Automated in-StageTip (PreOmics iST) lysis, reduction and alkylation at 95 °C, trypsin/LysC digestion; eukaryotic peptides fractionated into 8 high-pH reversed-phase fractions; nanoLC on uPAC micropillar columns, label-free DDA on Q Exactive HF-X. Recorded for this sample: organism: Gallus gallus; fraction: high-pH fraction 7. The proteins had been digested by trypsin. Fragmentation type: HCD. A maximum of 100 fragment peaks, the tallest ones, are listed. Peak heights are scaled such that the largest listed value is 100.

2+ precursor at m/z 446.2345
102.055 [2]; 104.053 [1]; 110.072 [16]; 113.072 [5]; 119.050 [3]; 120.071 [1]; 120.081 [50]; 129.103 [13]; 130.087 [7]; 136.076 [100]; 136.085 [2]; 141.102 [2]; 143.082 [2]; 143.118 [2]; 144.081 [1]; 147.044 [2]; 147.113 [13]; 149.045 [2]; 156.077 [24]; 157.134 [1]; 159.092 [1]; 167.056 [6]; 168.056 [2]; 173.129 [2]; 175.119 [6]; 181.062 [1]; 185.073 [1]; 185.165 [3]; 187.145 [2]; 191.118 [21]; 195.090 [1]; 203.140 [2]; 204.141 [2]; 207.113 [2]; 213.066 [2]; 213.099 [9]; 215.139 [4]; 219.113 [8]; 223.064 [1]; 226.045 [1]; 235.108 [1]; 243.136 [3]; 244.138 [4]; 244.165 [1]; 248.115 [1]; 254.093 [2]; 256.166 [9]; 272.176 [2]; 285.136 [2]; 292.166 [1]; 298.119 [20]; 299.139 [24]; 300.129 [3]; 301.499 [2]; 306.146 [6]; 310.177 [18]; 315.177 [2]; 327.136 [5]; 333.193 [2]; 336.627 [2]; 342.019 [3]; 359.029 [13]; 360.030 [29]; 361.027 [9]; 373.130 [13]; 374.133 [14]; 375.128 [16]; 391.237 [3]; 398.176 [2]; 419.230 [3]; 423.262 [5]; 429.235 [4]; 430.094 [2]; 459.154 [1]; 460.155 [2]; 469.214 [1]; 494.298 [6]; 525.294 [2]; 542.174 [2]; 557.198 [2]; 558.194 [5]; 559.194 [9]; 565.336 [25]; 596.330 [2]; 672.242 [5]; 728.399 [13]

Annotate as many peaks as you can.
y1-18: 129.103
y1-17: 130.087
Imm-Y: 136.076
y1: 147.113
internal AAL: 256.166
y2-18: 292.166
a2: 299.139
internal YAA: 306.146
y2: 310.177
b2: 327.136
b3: 398.176
internal YAAL: 419.230
y3: 423.262
b4: 469.214
y4: 494.298
y5: 565.336
y6: 728.399

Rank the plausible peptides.
YYAALYK
Confidence: firm

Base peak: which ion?
m/z 136.076: Imm-Y, the immonium ion of tyrosine.

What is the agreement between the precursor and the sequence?
The calculated value is m/z 446.2342, and the resulting error is +0.7 ppm.